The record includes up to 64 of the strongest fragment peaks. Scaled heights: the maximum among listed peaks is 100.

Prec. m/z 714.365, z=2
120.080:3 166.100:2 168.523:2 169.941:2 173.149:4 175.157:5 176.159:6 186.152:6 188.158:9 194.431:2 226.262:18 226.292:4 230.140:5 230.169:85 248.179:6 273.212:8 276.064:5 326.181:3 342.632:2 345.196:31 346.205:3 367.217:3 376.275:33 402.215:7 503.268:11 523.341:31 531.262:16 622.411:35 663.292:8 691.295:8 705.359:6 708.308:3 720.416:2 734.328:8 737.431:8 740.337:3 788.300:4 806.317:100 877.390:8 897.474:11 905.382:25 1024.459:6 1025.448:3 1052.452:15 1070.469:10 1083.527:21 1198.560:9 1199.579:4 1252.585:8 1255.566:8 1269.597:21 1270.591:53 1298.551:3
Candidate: [TMT6plex]-DGEC[Carbamidomethyl]DVFK[TMT6plex]
Probability correct: 0.99
Other possibilities: none
Elemental formula: C56[13C]8H100N12[15N]2O20S | Calculated mass: 1426.7168 Da | Bonds covered: 7 of 7 | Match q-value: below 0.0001
Peak identities: 376.275 is y1, 523.341 is y2, 622.411 is y3, 737.431 is y4, 897.474 is y5, 1083.527 is y7, 345.196 is b1, 402.215 is b2, 531.262 is b3, 691.295 is b4, 806.317 is b5, 905.382 is b6, 1052.452 is b7, 720.416 is y4-NH3, 788.300 is b5-H2O, 503.268 is a3, 663.292 is a4, 877.390 is a6, 1024.459 is a7, 705.359 is parent-H2O(2+), 276.064 is internal-C[Carbamidomethyl]D, 120.080 is immonium F, 230.169 is cleaved tag

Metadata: Taxon: Homo sapiens. Protease used: trypsin. Acquired on Orbitrap Fusion with HCD.